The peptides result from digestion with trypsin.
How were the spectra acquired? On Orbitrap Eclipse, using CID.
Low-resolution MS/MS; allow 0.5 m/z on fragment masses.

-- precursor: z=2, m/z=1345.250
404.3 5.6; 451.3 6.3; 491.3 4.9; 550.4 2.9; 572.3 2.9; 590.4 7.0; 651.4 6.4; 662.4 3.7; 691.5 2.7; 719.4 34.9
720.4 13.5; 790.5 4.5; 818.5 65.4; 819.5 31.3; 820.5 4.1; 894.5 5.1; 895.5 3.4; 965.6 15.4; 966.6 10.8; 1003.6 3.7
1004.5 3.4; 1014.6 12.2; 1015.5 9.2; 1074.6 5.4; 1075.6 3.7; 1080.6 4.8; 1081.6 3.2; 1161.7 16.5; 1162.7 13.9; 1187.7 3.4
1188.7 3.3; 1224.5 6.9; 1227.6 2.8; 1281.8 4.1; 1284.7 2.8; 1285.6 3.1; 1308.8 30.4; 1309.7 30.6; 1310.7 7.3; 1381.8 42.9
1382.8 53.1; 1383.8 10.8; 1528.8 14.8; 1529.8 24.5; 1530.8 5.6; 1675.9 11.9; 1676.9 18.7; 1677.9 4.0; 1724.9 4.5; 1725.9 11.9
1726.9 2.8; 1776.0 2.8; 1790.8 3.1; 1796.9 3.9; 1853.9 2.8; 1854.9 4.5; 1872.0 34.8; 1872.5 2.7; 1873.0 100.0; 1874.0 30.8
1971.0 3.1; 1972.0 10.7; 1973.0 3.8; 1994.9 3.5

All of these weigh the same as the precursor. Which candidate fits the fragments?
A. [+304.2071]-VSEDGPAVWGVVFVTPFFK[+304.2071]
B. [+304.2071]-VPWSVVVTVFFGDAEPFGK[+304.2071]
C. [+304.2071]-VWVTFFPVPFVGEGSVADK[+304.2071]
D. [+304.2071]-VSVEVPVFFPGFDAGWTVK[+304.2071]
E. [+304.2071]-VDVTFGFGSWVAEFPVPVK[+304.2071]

[+304.2071]-VSVEVPVFFPGFDAGWTVK[+304.2071], listed as D.

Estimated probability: 99%
Annotation: b5 at 818.5; y10 at 1381.8; b4 at 719.4; y14 at 1872.0; b5+i at 819.5; b9+i at 1309.7; b9 at 1308.8; b8 at 1161.7; y6 at 965.6; y11 at 1528.8; b8+i at 1162.7; b4+i at 720.4; b7 at 1014.6; y12 at 1675.9; y6+i at 966.6; b7+i at 1015.5; b3 at 590.4; y3 at 651.4; y1 at 451.3; b1 at 404.3; y5 at 894.5; b2 at 491.3; y7 at 1080.6; y14-17 at 1854.9; b13 at 1724.9; a5 at 790.5; y5+i at 895.5; y7+i at 1081.6; y15 at 1971.0; b3-18 at 572.3; y2 at 550.4; y8 at 1227.6; y9 at 1284.7